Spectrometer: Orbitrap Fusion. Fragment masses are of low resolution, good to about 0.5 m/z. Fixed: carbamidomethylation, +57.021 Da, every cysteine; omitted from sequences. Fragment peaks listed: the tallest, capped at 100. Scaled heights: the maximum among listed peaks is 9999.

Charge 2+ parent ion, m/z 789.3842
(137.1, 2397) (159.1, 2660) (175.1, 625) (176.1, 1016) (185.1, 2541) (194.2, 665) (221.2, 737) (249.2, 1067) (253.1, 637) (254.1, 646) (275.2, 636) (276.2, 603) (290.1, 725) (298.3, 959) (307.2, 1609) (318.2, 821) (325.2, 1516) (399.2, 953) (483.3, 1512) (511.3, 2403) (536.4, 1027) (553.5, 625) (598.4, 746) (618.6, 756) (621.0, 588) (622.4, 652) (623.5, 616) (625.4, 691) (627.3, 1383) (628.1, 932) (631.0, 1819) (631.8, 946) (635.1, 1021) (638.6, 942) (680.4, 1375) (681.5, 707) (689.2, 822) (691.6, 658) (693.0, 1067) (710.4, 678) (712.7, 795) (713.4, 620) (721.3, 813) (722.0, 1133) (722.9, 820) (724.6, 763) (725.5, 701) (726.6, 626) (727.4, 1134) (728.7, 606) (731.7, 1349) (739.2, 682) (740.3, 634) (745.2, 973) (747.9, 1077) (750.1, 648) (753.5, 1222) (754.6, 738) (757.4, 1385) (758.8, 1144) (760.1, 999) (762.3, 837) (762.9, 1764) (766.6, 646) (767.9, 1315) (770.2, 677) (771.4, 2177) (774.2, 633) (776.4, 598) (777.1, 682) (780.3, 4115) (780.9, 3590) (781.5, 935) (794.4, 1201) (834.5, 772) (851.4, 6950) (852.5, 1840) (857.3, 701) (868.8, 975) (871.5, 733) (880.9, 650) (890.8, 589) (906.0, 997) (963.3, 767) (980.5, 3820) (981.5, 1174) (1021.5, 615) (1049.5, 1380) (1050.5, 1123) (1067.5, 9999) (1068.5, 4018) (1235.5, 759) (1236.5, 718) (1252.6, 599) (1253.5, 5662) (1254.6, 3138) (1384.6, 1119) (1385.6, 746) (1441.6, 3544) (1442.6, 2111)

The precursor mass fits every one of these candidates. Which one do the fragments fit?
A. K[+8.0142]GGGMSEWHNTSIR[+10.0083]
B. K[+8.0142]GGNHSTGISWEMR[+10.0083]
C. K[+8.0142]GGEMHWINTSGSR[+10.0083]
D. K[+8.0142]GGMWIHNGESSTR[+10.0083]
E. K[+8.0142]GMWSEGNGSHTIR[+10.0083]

Option E. b and y ions that find a matching peak: 7 for A, 8 for B, 11 for C, 9 for D and 21 for E.

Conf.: 0.99
Annotation:
mz,ion
185.1,y1 +R[+10.0083]
298.3,y2 +I
399.2,y3 +T
536.4,y4 +H
680.4,y6 +GS
794.4,y7 +N
851.4,y8 +G
980.5,y9 +E
1067.5,y10 +S
1253.5,y11 +W
627.3,y11^2+
1384.6,y12 +M
693.0,y12^2+
1441.6,y13 +G
721.3,y13^2+
194.2,b2 +K[+8.0142]G
325.2,b3 +M
511.3,b4 +W
598.4,b5 +S
727.4,b6 +E
776.4,y7-H2O
834.5,y8-NH3
1049.5,y10-H2O
1235.5,y11-H2O
176.1,b2-H2O
307.2,b3-H2O
710.4,b6-NH3
483.3,a4
1252.6,a12
780.3,parent-H2O^2+
159.1,immonium W
681.5,y6 M+1
852.5,y8 M+1
981.5,y9 M+1
1068.5,y10 M+1
1254.6,y11 M+1
1385.6,y12 M+1
1442.6,y13 M+1